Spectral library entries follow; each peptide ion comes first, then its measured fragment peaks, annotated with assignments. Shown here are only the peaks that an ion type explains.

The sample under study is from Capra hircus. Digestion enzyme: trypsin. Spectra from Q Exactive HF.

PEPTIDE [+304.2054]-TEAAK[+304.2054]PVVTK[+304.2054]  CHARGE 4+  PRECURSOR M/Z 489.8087
102.0552;13.02 E immonium
305.2089;52.41 tag ion
406.2563;16.79 b1
451.3139;74.62 y1
517.2880;10.08 b2-H2O
535.2972;44.65 b2
546.3325;15.09 b5-H2O++
552.3619;60.42 y2
555.3378;100.00 b5++
588.3317;7.38 b3-H2O
606.3358;57.45 b3
651.4277;40.50 y3
677.3735;14.39 b4
847.5417;10.54 y5
Confidence: 99%

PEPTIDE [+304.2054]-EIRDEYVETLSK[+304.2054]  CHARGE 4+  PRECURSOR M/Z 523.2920
102.0552;42.78 E immonium
136.0758;41.23 Y immonium
409.7355;23.76 b4++
451.3151;65.54 y1
474.2567;65.80 b5++
538.3463;77.43 y2
555.7900;100.00 b6++
605.3185;56.64 b7++
669.8431;68.28 b8++
711.3586;20.63 b9-H2O++
Confidence: 99%